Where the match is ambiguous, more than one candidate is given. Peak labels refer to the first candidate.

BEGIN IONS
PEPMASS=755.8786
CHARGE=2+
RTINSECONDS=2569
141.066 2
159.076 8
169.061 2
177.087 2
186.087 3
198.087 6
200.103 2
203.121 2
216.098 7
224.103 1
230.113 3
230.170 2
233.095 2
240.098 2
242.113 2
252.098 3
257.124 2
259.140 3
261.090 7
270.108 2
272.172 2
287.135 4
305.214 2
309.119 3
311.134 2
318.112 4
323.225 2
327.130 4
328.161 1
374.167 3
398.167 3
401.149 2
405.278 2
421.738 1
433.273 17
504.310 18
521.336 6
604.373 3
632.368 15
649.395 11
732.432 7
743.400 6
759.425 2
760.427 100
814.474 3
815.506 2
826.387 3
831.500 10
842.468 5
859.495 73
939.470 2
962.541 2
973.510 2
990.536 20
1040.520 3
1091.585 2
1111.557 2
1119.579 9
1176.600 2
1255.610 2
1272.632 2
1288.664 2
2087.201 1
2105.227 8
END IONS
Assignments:
y2-18: 159.076
y2: 177.087
internal-AQ: 200.103
y3-18: 216.098
internal-TGA: 230.113
internal-ME-28: 233.095
internal-QQ: 257.124
internal-ME: 261.090
internal-GTGA: 287.135
tag ion: 305.214
internal-MEG: 318.112
internal-AQQ: 328.161
y5-18: 374.167
a1: 405.278
b1: 433.273
b2: 504.310
a3: 604.373
b3: 632.368
a4: 732.432
b4-17: 743.400
b4: 760.427
a5: 831.500
b5-17: 842.468
b5: 859.495
a6: 962.541
b6-17: 973.510
b6: 990.536
a7: 1091.585
b7: 1119.579
b8: 1176.600
Best hit: (+304.21)-QAQQVMEGTGAS
Conf.: secure, 99%
Alternative assignments: none close
Mods: a TMTpro tag on the N-terminus | Elemental formula: C55[13C]7H104N16[15N]2O23S | Calculated mass: 1509.7418 Da | Mass error: +0.6 ppm | Intensity explained: 78% | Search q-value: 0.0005 | Protein: CCR4-NOT transcription complex, subunit 1 (Cnot1, G3V7M0) | Residues: 2365-2376 | Measured neutral mass: 1509.743 Da | Order not shown by the fragments: T9-G10, A11-S12

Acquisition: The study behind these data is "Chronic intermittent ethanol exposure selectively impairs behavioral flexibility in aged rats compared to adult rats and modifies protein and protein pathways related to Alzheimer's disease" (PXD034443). Sample species: Rattus norvegicus. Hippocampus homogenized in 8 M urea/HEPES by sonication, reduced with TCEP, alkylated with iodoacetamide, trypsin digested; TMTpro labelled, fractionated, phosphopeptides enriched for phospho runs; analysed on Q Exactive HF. Sample details: material: hippocampus; time: aged (70 weeks old at start); tmt mix: ethanol gavage and water gavage rats; fraction: 13. Protease used: trypsin. The mass spectrometer was Q Exactive HF.